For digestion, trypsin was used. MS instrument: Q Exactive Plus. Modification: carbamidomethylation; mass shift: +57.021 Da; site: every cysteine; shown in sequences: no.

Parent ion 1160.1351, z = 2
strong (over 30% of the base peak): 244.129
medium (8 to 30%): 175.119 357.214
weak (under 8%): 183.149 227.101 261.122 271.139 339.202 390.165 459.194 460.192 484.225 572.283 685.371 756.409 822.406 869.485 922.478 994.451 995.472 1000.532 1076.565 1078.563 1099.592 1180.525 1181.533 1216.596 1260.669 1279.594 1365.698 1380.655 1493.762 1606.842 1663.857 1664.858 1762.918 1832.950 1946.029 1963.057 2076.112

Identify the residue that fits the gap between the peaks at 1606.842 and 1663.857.
The residue matching the gap of 57.015 is glycine (G), residue mass 57.021.

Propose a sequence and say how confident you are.
AAQMGILALMVHEQLGVSLLPQ
Confidence in the match: confident, 99%

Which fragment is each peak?
244.13 y_2 | 357.21 y_3 | 271.14 b_3 | 459.19 b_5 | 572.28 b_6 | 685.37 b_7 | 756.41 b_8 | 869.49 b_9 | 1000.53 b_10 | 1099.59 b_11 | 1365.70 b_13 | 1493.76 b_14 | 1606.84 b_15 | 1663.86 b_16 | 1762.92 b_17 | 1963.06 b_19 | 2076.11 b_20 | 227.10 y_2-NH3 | 339.20 y_3-H2O | 1832.95 b_18-NH3 | 1946.03 b_19-NH3 | 1078.56 b_21-NH3²⁺ | 1664.86 b_16 M+1